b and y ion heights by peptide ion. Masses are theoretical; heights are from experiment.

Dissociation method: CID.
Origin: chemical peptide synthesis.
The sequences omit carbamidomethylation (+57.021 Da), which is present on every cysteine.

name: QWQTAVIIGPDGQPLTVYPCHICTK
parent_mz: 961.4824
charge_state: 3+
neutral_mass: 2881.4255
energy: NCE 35
mass_to_charge: [315.145,408.191,409.686,443.204,458.212,521.275,539.744,544.251,589.278,615.289,639.802,658.334,696.344,714.357,744.871,808.900,818.365,827.441,837.411,894.924,915.418,940.525,943.450,971.961,997.547,1028.503,1078.481,1085.045,1094.599,1134.579,1170.098,1177.549,1181.586,1209.626,1220.622,1238.128,1266.648,1278.597,1284.651,1368.667,1377.691,1391.681,1394.706,1488.734,1491.759]
height: [2.00,2.00,2.00,1.00,7.00,2.00,6.00,2.00,4.00,6.00,5.00,3.00,16.00,11.00,17.00,5.00,6.00,17.00,17.00,3.00,37.01,45.00,100.00,37.01,10.00,58.01,30.00,66.99,3.00,47.00,9.00,12.00,2.00,2.00,18.99,2.00,2.00,9.00,23.00,2.00,5.00,3.00,2.00,21.00,1.00]
assignment: ["b2","y3","y6++","b3","y7++","y4","y8++","b4","y9++","b5","y10++","y5","y11++","b6","y12++","y13++","y6","b7","y14++","y15++","y7","b8","y16++","y17++","b9","y18++","y8","y19++","b10","y20++","y21++","y9","b21++","b11","y22++","b22++","b12","y10","y23++","b24++","y24++","y11","b13","y12","b14"]

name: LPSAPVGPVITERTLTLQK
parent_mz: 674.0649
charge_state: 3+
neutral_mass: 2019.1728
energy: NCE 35
mass_to_charge: [211.144,298.176,369.213,545.317,699.919,728.430,777.964,818.477,826.491,862.009,905.525,937.541,954.052]
height: [1.00,1.00,4.00,1.00,4.00,11.00,6.00,1.00,100.00,14.00,49.00,2.00,6.00]
assignment: ["b2","b3","b4","y9++","y12++","y13++","y14++","b9","y15++","y16++","y17++","b18++","y18++"]

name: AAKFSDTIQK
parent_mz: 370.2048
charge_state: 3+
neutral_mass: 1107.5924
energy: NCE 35
mass_to_charge: [136.092,143.081,147.113,194.631,245.155,253.142,271.176,275.171,302.669,310.656,346.185,361.179,388.255,417.721,418.245,481.751,483.766,489.303,505.277,519.285,604.330,620.304,721.352,834.436]
height: [2.00,17.00,6.00,5.00,29.00,4.00,5.00,28.00,3.00,31.01,6.00,62.01,40.99,6.00,3.00,8.00,100.00,29.00,6.00,62.01,5.00,15.00,11.00,2.00]
assignment: ["b3++","b2","y1","y3++","y4++","b5++","b3","y2","y5++","b6++","y6++","b7++","y3","b8++","b4","b9++","y8++","y4","b5","y9++","y5","b6","b7","b8"]

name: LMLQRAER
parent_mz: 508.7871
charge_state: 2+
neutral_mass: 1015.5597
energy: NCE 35
mass_to_charge: [175.119,245.132,266.154,304.162,321.691,330.183,357.210,358.216,375.199,386.725,452.245,486.274,531.300,642.376,659.358,713.413,772.442,842.455]
height: [48.00,23.00,2.00,6.00,3.00,3.00,4.00,5.00,21.00,16.00,14.00,12.00,4.00,41.99,6.00,15.00,7.00,100.00]
assignment: ["y1","b2","y4++","y2","b5++","y5++","b6++","b3","y3","y6++","y7++","b4","y4","b5","y5","b6","y6","b7"]

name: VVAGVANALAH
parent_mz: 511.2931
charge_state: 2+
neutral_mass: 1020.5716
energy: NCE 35
mass_to_charge: [156.077,199.144,227.114,270.181,327.203,340.198,348.195,411.235,412.225,426.271,461.759,497.308,525.278,596.315,611.351,682.388,695.383,752.405,795.472,823.442,866.509]
height: [2.00,28.00,5.00,10.00,18.99,8.00,2.00,5.00,50.98,38.99,6.00,9.00,18.01,81.01,2.00,4.00,11.00,32.01,4.00,100.00,2.00]
assignment: ["y1","b2","y2","b3","b4","y3","y7++","y4","y9++","b5","y10++","b6","y5","y6","b7","b8","y7","y8","b9","y9","b10"]

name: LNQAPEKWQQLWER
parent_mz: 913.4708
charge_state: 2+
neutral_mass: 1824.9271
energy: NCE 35
mass_to_charge: [304.162,356.193,427.230,490.241,523.264,587.312,603.325,651.833,653.325,700.359,731.383,735.878,781.420,799.907,826.415,856.929,859.442,967.500,1045.521,1095.558,1173.616,1223.617,1302.659,1336.701,1399.712,1470.749,1522.780,1598.807,1651.823]
height: [3.00,9.00,9.00,12.00,1.00,4.00,10.00,2.00,3.00,34.01,13.00,9.00,3.00,9.00,1.00,17.00,27.00,6.00,50.98,4.00,20.00,3.00,5.00,4.00,100.00,12.00,2.00,2.00,3.00]
assignment: ["y2","b3","b4","y3","y7++","y8++","y4","y9++","b6","y10++","y5","y11++","b7","y12++","b13++","y13++","y6","b8","y7","b9","y8","b10","y9","b11","y10","y11","b12","y12","b13"]

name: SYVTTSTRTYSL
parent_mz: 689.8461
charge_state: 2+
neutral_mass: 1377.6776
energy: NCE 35
mass_to_charge: [219.134,251.103,350.171,370.701,382.197,414.217,448.727,451.219,464.740,483.245,499.251,515.264,552.266,564.798,580.783,624.299,639.346,646.330,740.346,827.426,896.447,928.473,997.495,1029.521,1128.589,1160.558,1247.590]
height: [28.00,18.01,16.00,2.00,13.00,2.00,4.00,12.00,2.00,18.99,10.00,4.00,9.00,24.00,13.00,75.98,34.01,17.00,31.01,46.00,52.00,31.01,39.99,56.01,18.01,100.00,4.00]
assignment: ["y2","b2","b3","y6++","y3","y7++","b8++","b4","y8++","y4","b9++","y9++","b5","y10++","b10++","b11++","y5","y11++","b7","y7","b8","y8","b9","y9","y10","b10","b11"]

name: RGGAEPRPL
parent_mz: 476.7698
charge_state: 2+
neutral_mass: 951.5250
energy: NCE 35
mass_to_charge: [229.155,271.151,342.188,362.696,385.256,398.719,411.222,471.231,482.309,568.284,611.351,682.388,724.385,739.410,796.431]
height: [11.00,1.00,9.00,33.01,4.00,10.00,6.00,100.00,47.00,1.00,2.00,3.00,3.00,6.00,9.00]
assignment: ["y2","b3","b4","b7++","y3","y8++","b8++","b5","y4","b6","y5","y6","b7","y7","y8"]

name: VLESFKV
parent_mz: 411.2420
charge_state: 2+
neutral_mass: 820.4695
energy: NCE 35
mass_to_charge: [118.086,213.160,246.181,342.202,352.703,393.250,576.303,704.398]
height: [1.00,2.00,100.00,2.00,7.00,8.00,5.00,6.00]
assignment: ["y1","b2","y2","b3","b6++","y3","b5","b6"]

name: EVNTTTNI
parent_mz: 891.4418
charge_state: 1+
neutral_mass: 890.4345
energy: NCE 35
mass_to_charge: [343.161,347.193,444.209,448.240,545.257,549.288,646.304,663.331,760.347,762.399]
height: [5.08,6.78,20.34,18.64,38.99,30.52,62.70,57.62,100.00,1.70]
assignment: ["b3","y3","b4","y4","b5","y5","b6","y6","b7","y7"]

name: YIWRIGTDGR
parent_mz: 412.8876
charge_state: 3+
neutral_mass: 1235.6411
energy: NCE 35
mass_to_charge: [232.140,277.155,310.171,366.713,387.714,395.224,448.215,480.754,503.261,505.237,537.296]
height: [5.00,17.00,1.00,2.00,3.00,4.00,1.00,100.00,2.00,2.00,8.00]
assignment: ["y2","b2","b4++","b5++","y7++","b6++","y4","y8++","b8++","y5","y9++"]

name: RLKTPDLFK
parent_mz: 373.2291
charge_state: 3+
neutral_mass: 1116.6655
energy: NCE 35
mass_to_charge: [147.113,199.647,250.171,270.192,294.181,310.176,356.211,360.700,398.287,407.265,412.753,481.289,486.287,499.335,522.292,619.345]
height: [8.11,5.40,21.62,5.40,2.70,94.58,18.92,27.03,100.00,16.21,5.40,10.81,16.21,13.51,8.11,48.66]
assignment: ["y1","b3++","b4++","b2","y2","y5++","b6++","y6++","b3","y3","b7++","y8++","b8++","b4","y4","y5"]

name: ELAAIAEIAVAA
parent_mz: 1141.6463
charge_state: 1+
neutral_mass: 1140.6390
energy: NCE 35
mass_to_charge: [498.292,569.329,698.372,811.456,882.493,981.562,1052.599]
height: [1.00,3.00,6.00,12.00,35.01,93.02,100.00]
assignment: ["b5","b6","b7","b8","b9","b10","b11"]